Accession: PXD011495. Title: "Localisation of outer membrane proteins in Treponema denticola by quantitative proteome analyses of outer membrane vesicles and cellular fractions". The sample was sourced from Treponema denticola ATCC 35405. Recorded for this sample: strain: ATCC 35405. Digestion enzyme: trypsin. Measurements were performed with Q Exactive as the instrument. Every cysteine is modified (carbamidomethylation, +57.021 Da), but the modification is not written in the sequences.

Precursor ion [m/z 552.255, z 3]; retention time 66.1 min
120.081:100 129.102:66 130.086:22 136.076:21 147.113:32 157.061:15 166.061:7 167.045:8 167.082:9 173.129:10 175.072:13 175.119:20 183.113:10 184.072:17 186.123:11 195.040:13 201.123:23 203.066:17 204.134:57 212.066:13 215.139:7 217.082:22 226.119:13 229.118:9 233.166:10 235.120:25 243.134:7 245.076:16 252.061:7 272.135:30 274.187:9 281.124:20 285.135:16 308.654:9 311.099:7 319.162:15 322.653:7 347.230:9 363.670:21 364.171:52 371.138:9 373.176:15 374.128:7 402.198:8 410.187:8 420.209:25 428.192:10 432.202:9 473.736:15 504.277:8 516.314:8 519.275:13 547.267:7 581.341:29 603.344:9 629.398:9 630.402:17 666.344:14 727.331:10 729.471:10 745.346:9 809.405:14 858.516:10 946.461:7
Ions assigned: 147.113 [y1 +K] | 204.134 [y2 +G] | 319.162 [y3 +D] | 420.209 [y4 +T] | 519.275 [y5 +V] | 666.344 [y6 +F] | 809.405 [y7 +E(+14.02)] | 946.461 [y8 +H] | 473.736 [y8++] | 547.267 [y9++ +F] | 129.102 [y1-H2O] | 130.086 [y1-NH3] | 186.123 [y2-H2O] | 402.198 [y4-H2O] | 212.066 [b2-NH3] | 428.192 [internal-FHE(+14.02)] | 432.202 [internal-FFH] | 120.081 [imm(F)]
Top candidate: NNGEFFHE(+14.02)FVTDGK, 90%
Modifications: methylation on E8
Theoretical neutral mass: 1653.7423 Da
Bond coverage: 9 of 13
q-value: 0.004
Organism: Treponema denticola
Neutral mass: 1653.743 Da